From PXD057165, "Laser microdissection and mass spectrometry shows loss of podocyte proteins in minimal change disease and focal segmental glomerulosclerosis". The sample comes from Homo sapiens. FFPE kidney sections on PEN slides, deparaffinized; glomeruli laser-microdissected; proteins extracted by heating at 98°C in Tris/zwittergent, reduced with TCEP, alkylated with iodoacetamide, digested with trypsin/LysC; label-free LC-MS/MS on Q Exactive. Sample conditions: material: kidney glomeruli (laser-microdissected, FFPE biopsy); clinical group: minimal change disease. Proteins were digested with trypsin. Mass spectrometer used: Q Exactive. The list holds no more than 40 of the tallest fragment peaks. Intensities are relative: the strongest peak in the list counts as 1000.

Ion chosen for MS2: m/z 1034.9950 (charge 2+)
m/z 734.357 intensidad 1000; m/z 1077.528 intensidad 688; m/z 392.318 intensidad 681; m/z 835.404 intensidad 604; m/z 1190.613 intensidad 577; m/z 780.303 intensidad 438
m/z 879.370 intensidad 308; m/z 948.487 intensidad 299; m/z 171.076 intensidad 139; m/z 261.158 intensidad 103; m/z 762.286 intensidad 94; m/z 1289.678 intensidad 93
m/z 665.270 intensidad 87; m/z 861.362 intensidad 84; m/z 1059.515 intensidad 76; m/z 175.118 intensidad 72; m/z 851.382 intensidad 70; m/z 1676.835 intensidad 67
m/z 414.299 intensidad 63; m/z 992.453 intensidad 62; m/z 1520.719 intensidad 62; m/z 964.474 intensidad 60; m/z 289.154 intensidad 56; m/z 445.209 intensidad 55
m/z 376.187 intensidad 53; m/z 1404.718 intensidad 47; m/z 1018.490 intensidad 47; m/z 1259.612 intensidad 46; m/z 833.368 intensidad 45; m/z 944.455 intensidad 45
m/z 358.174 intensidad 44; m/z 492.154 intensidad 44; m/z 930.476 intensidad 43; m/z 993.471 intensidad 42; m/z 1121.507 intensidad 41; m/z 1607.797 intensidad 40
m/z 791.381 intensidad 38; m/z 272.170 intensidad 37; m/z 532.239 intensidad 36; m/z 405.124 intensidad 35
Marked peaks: none
Assignment: none found
Precursor neutral mass: 2067.975 Da